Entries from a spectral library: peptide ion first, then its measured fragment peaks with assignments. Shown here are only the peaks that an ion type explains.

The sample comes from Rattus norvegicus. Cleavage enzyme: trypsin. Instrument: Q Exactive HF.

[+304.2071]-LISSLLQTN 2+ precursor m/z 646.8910
212.103 / 8 = int QT-H2O
216.098 / 9 = y_2-H2O+
217.082 / 14 = y_2-NH3+
230.113 / 6 = int QT
234.108 / 30 = y_2+
242.150 / 14 = int LQ
305.214 / 15 = tag ion
344.156 / 15 = y_3-H2O+
390.304 / 9 = a_1+
418.298 / 41 = b_1+
457.241 / 12 = y_4-H2O+
531.382 / 32 = b_2+
600.404 / 7 = b_3-H2O+
618.414 / 20 = b_3+
677.450 / 8 = a_4+
687.436 / 61 = b_4-H2O+
705.446 / 88 = b_4+
790.536 / 20 = a_5+
800.520 / 40 = b_5-H2O+
818.530 / 100 = b_5+
903.622 / 5 = a_6+
931.614 / 43 = b_6+
1059.673 / 8 = b_7+
Conf.: very strong

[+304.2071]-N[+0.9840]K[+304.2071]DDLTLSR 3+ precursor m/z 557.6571
112.087 / 3 = imm(R-NH3)
158.092 / 5 = y_1-NH3+
175.119 / 23 = y_1+
245.124 / 5 = y_2-NH3+
262.151 / 3 = y_2+
305.214 / 6 = tag ion
420.241 / 27 = b_1+
476.282 / 4 = y_4+
571.355 / 3 = y_5-H2O+
589.367 / 44 = y_5+
663.363 / 3 = int K[+304.2071]DD
704.394 / 31 = y_6+
819.420 / 6 = y_7+
967.570 / 5 = b_3+
1082.597 / 23 = b_4+
1195.681 / 10 = b_5+
1251.722 / 26 = y_8+
1278.718 / 10 = b_6-H2O+
1296.729 / 13 = b_6+
1670.955 / 100 = parent+
Conf.: very strong

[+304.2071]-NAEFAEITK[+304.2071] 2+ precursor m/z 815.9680
120.081 / 1 = imm(F)
305.214 / 6 = tag ion
391.262 / 2 = a_1+
419.257 / 11 = b_1+
451.319 / 15 = y_1+
462.299 / 2 = a_2+
490.294 / 7 = b_2+
552.367 / 18 = y_2+
591.342 / 3 = a_3+
619.336 / 18 = b_3+
665.451 / 12 = y_3+
738.410 / 4 = a_4+
766.405 / 15 = b_4+
776.483 / 2 = y_4-H2O+
794.494 / 10 = y_4+
806.962 / 3 = parent-H2O++
809.446 / 2 = a_5+
837.441 / 16 = b_5+
865.530 / 11 = y_5+
938.489 / 4 = a_6+
949.457 / 1 = b_6-NH3+
966.484 / 34 = b_6+
1012.599 / 10 = y_6+
1051.574 / 2 = a_7+
1079.569 / 18 = b_7+
1141.643 / 5 = y_7+
1162.603 / 2 = b_8-H2O+
1180.616 / 8 = b_8+
1212.678 / 5 = y_8+
1630.927 / 100 = parent+
Conf.: very strong

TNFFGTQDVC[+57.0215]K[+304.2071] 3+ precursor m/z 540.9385
120.081 / 54 = imm(F)
199.071 / 5 = b_2-NH3+
216.098 / 34 = b_2+
305.214 / 22 = tag ion
345.139 / 7 = int TQD
363.166 / 22 = b_3+
402.161 / 6 = int GTQD
451.320 / 85 = y_1+
594.323 / 6 = y_2-NH3+
611.350 / 100 = y_2+
710.422 / 6 = y_3+
Conf.: very strong

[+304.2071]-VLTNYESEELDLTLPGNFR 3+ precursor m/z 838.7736
120.081 / 4 = imm(F)
136.076 / 40 = imm(Y)
175.119 / 7 = y_1+
189.087 / 4 = int ES-CO
197.128 / 4 = int LT-H2O
199.071 / 7 = int ES-H2O
201.123 / 3 = int LD-CO
215.139 / 3 = int LT
217.082 / 13 = int ES
229.118 / 3 = int LD
241.082 / 3 = int EE-H2O
259.092 / 6 = int EE
269.124 / 6 = int PGN
293.114 / 4 = int YE
305.214 / 3 = tag ion
322.188 / 3 = y_2+
328.114 / 6 = int ESE-H2O
340.150 / 4 = int ELD-H2O
346.125 / 11 = int ESE
358.161 / 3 = int ELD
376.288 / 3 = a_1+
404.283 / 19 = b_1+
416.193 / 3 = int PGNF
493.253 / 4 = y_4+
517.367 / 22 = b_2+
573.278 / 15 = y_5-NH3+
590.305 / 100 = y_5+
600.404 / 7 = b_3-H2O+
618.415 / 18 = b_3+
686.361 / 3 = y_6-NH3+
703.389 / 32 = y_6+
714.447 / 10 = b_4-H2O+
732.458 / 74 = b_4+
804.436 / 50 = y_7+
867.526 / 9 = a_5+
895.521 / 45 = b_5+
917.520 / 29 = y_8+
996.571 / 4 = a_6+
1007.538 / 5 = b_6-NH3+
1014.532 / 4 = y_9-H2O+
1024.563 / 60 = b_6+
1032.547 / 39 = y_9+
1093.584 / 16 = b_7-H2O+
1111.595 / 18 = b_7+
1145.632 / 16 = y_10+
1222.625 / 11 = b_8-H2O+
1240.639 / 13 = b_8+
1274.675 / 8 = y_11+
1351.667 / 6 = b_9-H2O+
1369.681 / 15 = b_9+
1403.718 / 3 = y_12+
1490.750 / 7 = y_13+
1597.792 / 4 = b_11+
Conf.: very strong